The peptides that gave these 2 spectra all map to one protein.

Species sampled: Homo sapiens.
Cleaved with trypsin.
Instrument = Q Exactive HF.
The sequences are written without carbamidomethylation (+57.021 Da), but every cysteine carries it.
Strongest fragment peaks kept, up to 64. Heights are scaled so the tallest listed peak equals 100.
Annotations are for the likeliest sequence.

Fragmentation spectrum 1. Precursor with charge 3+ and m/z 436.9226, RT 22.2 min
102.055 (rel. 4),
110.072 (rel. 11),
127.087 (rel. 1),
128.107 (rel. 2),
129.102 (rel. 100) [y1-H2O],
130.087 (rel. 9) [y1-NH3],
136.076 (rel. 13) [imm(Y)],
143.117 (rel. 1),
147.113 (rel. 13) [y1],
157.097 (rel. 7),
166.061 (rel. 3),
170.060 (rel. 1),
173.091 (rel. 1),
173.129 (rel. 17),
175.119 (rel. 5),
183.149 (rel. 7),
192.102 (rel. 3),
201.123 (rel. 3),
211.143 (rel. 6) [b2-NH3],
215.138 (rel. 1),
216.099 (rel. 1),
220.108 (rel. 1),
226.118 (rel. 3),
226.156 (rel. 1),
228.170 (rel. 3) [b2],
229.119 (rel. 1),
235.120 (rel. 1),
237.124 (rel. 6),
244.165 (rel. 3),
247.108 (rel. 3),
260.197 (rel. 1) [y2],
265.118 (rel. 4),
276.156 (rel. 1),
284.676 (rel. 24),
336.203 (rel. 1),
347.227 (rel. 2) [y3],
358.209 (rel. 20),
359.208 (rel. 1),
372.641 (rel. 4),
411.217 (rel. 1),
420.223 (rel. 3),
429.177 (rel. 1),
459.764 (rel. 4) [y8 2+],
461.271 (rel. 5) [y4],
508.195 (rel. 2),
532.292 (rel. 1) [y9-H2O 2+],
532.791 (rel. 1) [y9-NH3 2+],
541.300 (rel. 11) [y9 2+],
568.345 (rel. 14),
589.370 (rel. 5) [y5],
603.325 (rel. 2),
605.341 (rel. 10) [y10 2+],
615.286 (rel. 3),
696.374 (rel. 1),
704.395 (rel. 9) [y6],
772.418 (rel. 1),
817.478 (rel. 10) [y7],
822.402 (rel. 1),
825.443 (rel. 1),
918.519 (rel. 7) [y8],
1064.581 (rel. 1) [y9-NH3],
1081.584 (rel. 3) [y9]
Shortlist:
1) VKYTLN(deam)KNSLK	99%

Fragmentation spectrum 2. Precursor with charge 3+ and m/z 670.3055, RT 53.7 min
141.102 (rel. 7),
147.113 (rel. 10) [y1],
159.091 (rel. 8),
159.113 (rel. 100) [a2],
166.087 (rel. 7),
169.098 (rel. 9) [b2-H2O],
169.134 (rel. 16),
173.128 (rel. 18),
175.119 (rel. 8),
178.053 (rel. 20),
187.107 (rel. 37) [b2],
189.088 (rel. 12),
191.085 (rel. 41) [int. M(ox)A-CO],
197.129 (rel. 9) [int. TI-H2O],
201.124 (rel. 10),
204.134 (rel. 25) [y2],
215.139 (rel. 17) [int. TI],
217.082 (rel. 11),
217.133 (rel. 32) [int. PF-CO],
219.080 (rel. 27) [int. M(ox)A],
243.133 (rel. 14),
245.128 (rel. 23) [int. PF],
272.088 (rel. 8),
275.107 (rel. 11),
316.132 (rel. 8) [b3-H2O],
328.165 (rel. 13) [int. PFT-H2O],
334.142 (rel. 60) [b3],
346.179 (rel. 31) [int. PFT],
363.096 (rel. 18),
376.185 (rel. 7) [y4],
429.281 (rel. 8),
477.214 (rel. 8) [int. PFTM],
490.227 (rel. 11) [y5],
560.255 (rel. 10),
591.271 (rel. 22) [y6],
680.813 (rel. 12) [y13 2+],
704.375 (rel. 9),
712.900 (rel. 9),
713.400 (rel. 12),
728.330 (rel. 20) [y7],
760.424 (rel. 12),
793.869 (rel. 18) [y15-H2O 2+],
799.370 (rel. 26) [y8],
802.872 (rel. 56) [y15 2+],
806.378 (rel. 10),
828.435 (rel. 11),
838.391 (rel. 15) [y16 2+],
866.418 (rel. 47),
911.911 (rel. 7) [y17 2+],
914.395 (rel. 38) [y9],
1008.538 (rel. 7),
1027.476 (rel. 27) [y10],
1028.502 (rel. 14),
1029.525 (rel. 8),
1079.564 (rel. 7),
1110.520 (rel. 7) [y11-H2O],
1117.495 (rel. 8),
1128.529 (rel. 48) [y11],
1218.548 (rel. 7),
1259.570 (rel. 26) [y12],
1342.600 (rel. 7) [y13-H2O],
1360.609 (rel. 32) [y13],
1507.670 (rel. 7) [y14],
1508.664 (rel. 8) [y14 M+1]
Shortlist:
1) SVM(ox)APFTMTIDAHTNGN(deam)GK	90%
2) SVM(ox)APFTMTIDAHTN(deam)GNGK	5%
The doubt is over which residue is modified.

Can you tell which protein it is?
Apolipoprotein B-100 (APOB, P04114).